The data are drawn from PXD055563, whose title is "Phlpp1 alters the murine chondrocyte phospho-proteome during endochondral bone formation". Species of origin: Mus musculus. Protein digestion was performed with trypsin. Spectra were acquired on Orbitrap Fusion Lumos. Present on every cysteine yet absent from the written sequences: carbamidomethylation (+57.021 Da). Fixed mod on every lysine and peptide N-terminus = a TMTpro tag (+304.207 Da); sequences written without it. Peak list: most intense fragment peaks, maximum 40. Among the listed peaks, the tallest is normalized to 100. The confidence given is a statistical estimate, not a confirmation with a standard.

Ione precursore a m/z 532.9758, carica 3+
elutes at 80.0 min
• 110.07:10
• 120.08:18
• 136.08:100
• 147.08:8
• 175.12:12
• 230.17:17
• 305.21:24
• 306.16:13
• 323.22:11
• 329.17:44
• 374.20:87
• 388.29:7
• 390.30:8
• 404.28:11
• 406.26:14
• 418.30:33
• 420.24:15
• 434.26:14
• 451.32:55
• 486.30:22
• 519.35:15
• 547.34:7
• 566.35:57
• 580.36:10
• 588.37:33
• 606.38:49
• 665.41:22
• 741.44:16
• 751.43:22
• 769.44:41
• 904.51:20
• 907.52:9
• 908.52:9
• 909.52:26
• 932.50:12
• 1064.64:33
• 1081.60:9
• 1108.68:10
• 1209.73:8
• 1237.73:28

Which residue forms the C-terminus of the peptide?
Residue: lysine (K).

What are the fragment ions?
ion	m/z
imm Y	136.08
tag ion	305.21
b1+	406.26
y1+	451.32
b2+	519.35
y2+	566.35
b3-H2O+	588.37
b3+	606.38
y3+	665.41
a4+	741.44
b4-H2O+	751.43
b4+	769.44
a5+	904.51
b5+	932.50

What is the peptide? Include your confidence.
TLSYYVDK
Assignment confidence: almost certain, 99%

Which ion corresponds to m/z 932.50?
The signal at m/z 932.50 corresponds to b5+, namely the first 5 residues (TLSYY), charge 1+.

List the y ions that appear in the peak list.
y1, y2 and y3.

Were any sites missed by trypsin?
No missed cleavages.